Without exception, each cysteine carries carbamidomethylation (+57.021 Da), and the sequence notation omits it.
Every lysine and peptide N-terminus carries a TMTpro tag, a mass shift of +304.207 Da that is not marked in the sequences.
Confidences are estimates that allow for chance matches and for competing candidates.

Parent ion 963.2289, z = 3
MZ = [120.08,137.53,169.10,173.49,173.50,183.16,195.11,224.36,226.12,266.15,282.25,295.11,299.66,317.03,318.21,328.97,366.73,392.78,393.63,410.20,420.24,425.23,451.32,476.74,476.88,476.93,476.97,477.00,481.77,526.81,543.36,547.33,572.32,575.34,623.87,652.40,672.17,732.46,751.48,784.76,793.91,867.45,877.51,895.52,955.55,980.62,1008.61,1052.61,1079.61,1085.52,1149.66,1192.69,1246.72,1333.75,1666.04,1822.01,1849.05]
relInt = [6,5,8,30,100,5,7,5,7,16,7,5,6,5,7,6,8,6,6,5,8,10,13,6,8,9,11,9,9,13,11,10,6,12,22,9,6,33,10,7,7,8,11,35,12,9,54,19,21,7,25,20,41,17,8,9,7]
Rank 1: TVFVSGLPPAPALSPPPPSLDLAALR
Match probability: 0.90
PTMs: only the fixed ones; Precursor error: +3.6 ppm; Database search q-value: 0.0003; Taxon: Mus musculus; Residues the ladder does not order: T1-F3, S5-G6, P8-L13, P18-D21, L22-R26
Assigned peaks: 120.08 imm F, 266.15 int(PPA), 526.81 y10 2+, 543.36 y5, 547.33 int(PPAPAL), 575.34 y11 2+, 623.87 y12 2+, 652.40 b3, 751.48 b4, 877.51 b6-H2O, 895.52 b6, 955.55 y9, 1008.61 b7, 1052.61 y10, 1149.66 y11, 1246.72 y12, 1333.75 y13

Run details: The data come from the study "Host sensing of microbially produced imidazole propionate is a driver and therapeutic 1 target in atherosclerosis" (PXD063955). The sample was obtained from Mus musculus. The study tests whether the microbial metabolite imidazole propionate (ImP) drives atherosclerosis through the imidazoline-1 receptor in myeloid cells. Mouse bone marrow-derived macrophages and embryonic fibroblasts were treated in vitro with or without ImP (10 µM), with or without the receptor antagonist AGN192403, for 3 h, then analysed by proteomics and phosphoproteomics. Protease for the digest: trypsin. Peptides were fragmented with HCD and the spectra were recorded on Orbitrap Fusion.